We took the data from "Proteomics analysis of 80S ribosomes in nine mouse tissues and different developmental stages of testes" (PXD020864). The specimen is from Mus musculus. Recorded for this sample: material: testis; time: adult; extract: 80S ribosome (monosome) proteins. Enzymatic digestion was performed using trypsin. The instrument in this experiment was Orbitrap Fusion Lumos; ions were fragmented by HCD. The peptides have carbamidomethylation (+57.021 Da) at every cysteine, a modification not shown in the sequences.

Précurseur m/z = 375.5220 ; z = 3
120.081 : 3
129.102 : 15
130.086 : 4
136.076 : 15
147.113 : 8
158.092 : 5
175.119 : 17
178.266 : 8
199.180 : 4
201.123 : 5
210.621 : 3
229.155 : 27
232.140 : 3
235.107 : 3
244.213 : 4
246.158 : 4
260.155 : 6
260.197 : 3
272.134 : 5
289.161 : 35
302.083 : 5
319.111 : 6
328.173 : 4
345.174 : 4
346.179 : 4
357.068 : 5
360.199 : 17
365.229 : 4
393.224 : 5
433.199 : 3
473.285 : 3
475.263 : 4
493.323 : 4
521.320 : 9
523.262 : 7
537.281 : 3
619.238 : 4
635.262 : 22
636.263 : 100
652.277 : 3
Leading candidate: YKMGGDIANR (probable)
Formula: C47H77N15O15S | Calculated mass: 1123.5444 Da | Protein's organism: Mus musculus
Annotation: imm Y at 136.076 | y1-NH3 at 158.092 | y1 at 175.119 | y2-NH3 at 272.134 | y2 at 289.161 | y3 at 360.199 | y4 at 473.285 | b6 at 652.277